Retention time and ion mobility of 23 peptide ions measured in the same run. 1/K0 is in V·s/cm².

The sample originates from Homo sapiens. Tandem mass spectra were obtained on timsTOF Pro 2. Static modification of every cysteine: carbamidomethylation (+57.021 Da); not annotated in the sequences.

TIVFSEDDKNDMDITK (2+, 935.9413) RT 59.2 min; 1/K0 = 1.179
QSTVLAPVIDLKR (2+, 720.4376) RT 63.9 min; 1/K0 = 1.060
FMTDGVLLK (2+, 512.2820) RT 67.2 min; 1/K0 = 0.879
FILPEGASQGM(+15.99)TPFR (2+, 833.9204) RT 72.6 min; 1/K0 = 1.086
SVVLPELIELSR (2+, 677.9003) RT 88.2 min; 1/K0 = 0.988
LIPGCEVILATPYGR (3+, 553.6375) RT 78.0 min; 1/K0 = 0.879
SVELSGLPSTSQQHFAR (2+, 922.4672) RT 56.7 min; 1/K0 = 1.197
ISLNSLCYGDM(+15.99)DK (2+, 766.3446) RT 61.7 min; 1/K0 = 1.053
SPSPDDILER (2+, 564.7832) RT 55.2 min; 1/K0 = 0.908
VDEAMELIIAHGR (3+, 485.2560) RT 65.2 min; 1/K0 = 0.828
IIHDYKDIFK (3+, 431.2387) RT 53.9 min; 1/K0 = 0.770
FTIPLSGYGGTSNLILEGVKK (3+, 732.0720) RT 85.7 min; 1/K0 = 1.007
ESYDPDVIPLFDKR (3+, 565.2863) RT 75.2 min; 1/K0 = 0.903
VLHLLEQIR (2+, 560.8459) RT 59.6 min; 1/K0 = 0.934
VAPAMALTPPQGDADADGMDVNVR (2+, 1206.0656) RT 74.0 min; 1/K0 = 1.284
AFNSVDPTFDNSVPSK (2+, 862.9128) RT 61.5 min; 1/K0 = 1.089
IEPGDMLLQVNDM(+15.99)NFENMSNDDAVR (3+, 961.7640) RT 88.1 min; 1/K0 = 1.026
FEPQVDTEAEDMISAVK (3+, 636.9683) RT 80.4 min; 1/K0 = 0.891
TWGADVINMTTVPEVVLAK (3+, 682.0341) RT 96.7 min; 1/K0 = 0.932
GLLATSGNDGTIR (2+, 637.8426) RT 51.0 min; 1/K0 = 0.966
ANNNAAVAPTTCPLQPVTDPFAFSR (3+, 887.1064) RT 85.2 min; 1/K0 = 1.015
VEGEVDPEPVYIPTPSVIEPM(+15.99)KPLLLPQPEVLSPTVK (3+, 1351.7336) RT 98.7 min; 1/K0 = 1.239
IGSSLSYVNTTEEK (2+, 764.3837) RT 50.9 min; 1/K0 = 1.062